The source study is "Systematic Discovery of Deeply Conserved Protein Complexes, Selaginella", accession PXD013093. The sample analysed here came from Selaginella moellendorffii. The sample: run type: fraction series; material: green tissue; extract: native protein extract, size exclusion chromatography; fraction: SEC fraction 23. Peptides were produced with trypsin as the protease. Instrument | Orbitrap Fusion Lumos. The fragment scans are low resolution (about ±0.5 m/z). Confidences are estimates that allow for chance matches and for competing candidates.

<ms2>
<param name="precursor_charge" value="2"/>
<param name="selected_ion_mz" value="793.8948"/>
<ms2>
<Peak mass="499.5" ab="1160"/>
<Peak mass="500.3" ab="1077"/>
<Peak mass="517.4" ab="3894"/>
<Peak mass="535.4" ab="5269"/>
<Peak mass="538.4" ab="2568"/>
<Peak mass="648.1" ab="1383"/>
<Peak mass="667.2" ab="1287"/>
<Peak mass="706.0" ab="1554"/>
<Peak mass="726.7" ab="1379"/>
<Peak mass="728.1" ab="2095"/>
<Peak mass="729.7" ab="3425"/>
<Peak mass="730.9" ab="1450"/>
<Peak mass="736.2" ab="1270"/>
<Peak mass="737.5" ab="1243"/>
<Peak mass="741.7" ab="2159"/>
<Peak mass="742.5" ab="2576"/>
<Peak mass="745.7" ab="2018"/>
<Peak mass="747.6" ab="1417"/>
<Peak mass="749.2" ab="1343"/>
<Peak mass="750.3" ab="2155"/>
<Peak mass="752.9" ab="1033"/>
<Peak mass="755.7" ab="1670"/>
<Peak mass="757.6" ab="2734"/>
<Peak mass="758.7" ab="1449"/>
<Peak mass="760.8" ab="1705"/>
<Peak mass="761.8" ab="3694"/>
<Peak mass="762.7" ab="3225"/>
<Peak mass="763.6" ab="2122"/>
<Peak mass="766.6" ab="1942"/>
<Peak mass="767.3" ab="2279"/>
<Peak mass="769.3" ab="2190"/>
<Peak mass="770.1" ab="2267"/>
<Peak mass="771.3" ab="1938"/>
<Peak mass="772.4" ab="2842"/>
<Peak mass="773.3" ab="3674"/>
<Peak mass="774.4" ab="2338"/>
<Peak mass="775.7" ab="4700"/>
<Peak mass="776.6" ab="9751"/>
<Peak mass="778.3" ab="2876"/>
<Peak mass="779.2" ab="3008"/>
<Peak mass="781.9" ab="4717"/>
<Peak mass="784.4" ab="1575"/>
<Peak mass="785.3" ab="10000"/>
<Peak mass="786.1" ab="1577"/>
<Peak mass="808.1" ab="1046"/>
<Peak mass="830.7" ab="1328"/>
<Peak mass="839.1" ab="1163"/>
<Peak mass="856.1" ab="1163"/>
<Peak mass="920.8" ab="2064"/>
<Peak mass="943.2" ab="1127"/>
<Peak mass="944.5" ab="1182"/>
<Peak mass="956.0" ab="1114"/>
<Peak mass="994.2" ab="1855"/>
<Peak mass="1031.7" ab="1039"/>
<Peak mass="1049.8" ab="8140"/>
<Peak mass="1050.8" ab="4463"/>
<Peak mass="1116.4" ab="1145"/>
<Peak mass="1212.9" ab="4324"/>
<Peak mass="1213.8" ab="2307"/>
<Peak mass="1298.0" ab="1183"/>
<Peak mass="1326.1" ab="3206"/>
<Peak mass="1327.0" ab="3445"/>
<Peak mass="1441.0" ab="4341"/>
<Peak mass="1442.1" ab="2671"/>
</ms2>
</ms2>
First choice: RLQNSGTYEYLDK
Certainty: almost certain, 98%
Runners-up: n/a
Elemental formula: C69H107N19O24
Monoisotopic mass: 1585.7736 Da
Mass error: +0.9 ppm
Explained intensity: 31%
Cleavages seen: 6 of 12
Measured neutral mass: 1585.775 Da
Annotated peaks: y(6) (830.7) | b(7) (757.6) | b(8) (920.8) | b(9) (1049.8) | b(10) (1212.9) | b(11) (1326.1) | b(12) (1441.0) | b(9)-H2O (1031.7) | y(4) or y(9)++ (538.4) | parent-H2O++ (785.3) | b(7) isotope (758.7) | b(9) isotope (1050.8) | b(10) isotope (1213.8) | b(12) isotope (1442.1)